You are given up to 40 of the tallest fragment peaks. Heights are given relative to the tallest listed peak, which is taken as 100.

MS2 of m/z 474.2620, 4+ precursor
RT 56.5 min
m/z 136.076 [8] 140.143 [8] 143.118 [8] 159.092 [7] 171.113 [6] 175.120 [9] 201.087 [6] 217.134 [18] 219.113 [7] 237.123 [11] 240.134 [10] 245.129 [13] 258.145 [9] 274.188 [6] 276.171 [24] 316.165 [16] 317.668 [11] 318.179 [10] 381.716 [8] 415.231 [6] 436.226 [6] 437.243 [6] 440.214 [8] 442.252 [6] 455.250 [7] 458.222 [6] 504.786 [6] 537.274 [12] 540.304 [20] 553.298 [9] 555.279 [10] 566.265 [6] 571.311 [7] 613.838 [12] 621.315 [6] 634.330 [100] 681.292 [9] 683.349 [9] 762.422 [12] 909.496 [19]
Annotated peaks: 175.120 is y1, 436.226 is y4, 537.274 is y5, 634.330 is y6, 317.668 is y6^2, 762.422 is y7, 381.716 is y7^2, 909.496 is y8, 455.250 is y8^2, 504.786 is y9^2, 540.304 is y10^2, 613.838 is y11^2, 258.145 is b2, 458.222 is b4, 571.311 is b5, 240.134 is b2-H2O, 440.214 is b4-H2O, 553.298 is b5-H2O, 143.118 is AV-CO internal, 171.113 is AV internal, 201.087 is EA internal, 217.134 is PF-CO internal, 219.113 is FA internal, 245.129 is PF internal, 276.171 is FK internal, 316.165 is PFA internal, 318.179 is FAV internal, 415.231 is PFAV internal
Match: EKEAIPFAVFKPTGFGR [very strong, 99%]
Molecular formula: C90H136N22O23; Theoretical neutral mass: 1893.0149 Da; Error: +2.1 ppm; Share of listed intensity explained: 81%; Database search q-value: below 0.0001; Order not shown by the fragments: E1-K2, E3-A4, G14-G16

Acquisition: Species sampled: Maribacter sp. MAR_2009_72. Sample details: strain: MAR_2009_72 (DSM 29384); material: cells; medium: HaHa_100V with 0.3 g/L casamino acids; treatment: galactose; dose: 2 g/L; time: harvest at OD600 0.25. The proteins had been digested by trypsin. MS/MS on Q Exactive HF, fragmentation by HCD.